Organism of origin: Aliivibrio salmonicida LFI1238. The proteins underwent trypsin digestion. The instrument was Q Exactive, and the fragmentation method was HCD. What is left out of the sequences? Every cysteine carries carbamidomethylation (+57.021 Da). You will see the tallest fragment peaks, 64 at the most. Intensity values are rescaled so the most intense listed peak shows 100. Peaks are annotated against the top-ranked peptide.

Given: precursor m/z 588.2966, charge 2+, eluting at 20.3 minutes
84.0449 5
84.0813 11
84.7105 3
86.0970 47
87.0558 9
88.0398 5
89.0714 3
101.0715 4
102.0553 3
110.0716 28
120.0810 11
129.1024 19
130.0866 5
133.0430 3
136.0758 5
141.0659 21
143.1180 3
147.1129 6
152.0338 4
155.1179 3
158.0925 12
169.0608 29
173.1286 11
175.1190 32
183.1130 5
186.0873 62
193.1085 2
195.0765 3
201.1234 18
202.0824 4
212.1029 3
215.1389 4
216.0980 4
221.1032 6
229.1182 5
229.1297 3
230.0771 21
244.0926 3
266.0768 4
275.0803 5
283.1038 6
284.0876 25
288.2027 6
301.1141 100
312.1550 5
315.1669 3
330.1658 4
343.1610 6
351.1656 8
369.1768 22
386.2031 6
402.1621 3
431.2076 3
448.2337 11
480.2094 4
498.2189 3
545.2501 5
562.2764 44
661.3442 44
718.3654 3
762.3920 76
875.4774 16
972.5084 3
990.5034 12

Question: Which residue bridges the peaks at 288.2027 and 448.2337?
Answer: The gap equals 160.0310 and corresponds to cysteine (C) with carbamidomethylation, which has a residue mass of 160.0306.

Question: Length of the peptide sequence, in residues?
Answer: Number of residues: 10.

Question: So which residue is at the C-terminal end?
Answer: R, arginine.

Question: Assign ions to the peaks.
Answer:
ion	m/z
y1+ +R	175.1190
y2+ +I	288.2027
y3+ +C	448.2337
y4+ +N	562.2764
y5+ +V	661.3442
y6+ +T	762.3920
y7+ +L	875.4774
y8+ +D	990.5034
b2+ +AN	186.0873
b3+ +D	301.1141
y3-NH3+	431.2076
y4-NH3+	545.2501
b2-NH3+	169.0608
b3-H2O+	283.1038
b3-NH3+	284.0876
b5-NH3+	498.2189
a2+	158.0925
internal TV-CO	173.1286
internal TV-H2O	183.1130
internal TV	201.1234
internal ND-CO	202.0824
internal LT	215.1389
internal DL	229.1182
internal ND	230.0771
internal NC	275.0803
internal DLT-H2O	312.1550
internal TVN	315.1669
internal DLT	330.1658
internal NDL	343.1610
immonium L/I	86.0970
immonium N	87.0558
immonium D	88.0398
immonium C(cam)	133.0430

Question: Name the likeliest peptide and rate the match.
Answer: ANDLTVNCIR (99%)

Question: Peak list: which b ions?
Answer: b2 and b3.